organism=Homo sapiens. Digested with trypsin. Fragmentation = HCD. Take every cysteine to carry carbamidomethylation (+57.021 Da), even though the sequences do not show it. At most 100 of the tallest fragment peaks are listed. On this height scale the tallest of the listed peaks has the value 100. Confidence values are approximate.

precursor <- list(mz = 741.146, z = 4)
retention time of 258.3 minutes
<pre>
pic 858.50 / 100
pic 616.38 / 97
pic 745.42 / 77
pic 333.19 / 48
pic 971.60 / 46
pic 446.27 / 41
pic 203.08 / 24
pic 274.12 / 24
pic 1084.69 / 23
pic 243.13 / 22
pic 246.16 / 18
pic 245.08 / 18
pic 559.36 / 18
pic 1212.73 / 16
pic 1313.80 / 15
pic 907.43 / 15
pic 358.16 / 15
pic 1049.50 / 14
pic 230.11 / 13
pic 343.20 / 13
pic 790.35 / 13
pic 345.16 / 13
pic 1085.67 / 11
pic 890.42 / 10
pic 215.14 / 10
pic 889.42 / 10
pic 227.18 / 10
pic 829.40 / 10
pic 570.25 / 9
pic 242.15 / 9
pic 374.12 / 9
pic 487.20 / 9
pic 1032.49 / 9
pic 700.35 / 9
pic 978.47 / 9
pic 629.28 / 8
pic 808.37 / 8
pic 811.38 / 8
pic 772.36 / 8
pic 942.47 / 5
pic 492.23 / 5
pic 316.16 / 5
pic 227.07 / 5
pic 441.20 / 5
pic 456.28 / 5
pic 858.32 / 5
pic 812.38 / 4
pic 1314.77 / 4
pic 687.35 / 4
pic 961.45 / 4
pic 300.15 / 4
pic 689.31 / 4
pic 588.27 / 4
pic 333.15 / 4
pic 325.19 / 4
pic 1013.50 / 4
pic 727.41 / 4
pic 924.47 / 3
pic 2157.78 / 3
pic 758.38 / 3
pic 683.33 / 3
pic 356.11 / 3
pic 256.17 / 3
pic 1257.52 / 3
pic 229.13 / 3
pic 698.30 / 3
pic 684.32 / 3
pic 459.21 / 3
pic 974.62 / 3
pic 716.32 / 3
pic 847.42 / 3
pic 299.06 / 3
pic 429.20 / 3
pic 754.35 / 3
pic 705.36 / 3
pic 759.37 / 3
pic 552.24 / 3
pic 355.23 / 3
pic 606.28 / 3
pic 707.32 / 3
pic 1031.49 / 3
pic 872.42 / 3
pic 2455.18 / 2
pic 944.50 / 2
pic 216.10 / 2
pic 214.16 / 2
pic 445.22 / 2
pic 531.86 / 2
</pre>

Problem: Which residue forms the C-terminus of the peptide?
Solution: R, that is, arginine.

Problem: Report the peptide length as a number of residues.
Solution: 28 residues long.

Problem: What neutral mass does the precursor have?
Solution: Neutral mass = 4 × (m/z − 1.00728) = 2960.555 Da.

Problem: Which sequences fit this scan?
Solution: MAAAFNTTVAALEDELTQLILEGLISAR
Est. probability: 99%

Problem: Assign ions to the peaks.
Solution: 858.50 [y8], 616.38 [y6], 745.42 [y7], 333.19 [y3], 971.60 [y9], 446.27 [y4], 203.08 [b2], 274.12 [b3], 1084.69 [y10], 243.13 [int(LE)], 246.16 [y2], 245.08 [int(ED)], 559.36 [y5], 1212.73 [y11], 1313.80 [y12], 907.43 [b9], 358.16 [int(LED)], 1049.50 [b11], 230.11 [int(TQ)], 343.20 [int(LTQ)], 790.35 [b8-H2O], 345.16 [b4], 890.42 [b9-NH3], 215.14 [int(LT)], 889.42 [b9-H2O], 227.18 [int(LI)], 242.15 [int(QL)], 374.12 [int(EDE)], 487.20 [int(LEDE)], 1032.49 [b11-NH3], 978.47 [b10], 808.37 [b8], 492.23 [b5], 316.16 [y3-NH3], 227.07 [int(ED-H2O)], 456.28 [int(LTQL)], 961.45 [b10-NH3], 300.15 [int(LEG)], 689.31 [b7-H2O], 325.19 [int(LTQ-H2O)], 727.41 [y7-H2O], 356.11 [int(EDE-H2O)], 256.17 [int(AAL)], 229.13 [y2-NH3], 459.21 [int(DELT)], 429.20 [int(ALED)], 355.23 [int(QLI)], 606.28 [b6], 707.32 [b7], 1031.49 [b11-H2O], 216.10 [int(NT)], 214.16 [int(QL-CO)]

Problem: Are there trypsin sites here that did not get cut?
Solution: Count: 0.

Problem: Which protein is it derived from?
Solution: COP9 signalosome complex subunit 1 (GPS1, Q13098), residues 389 to 416.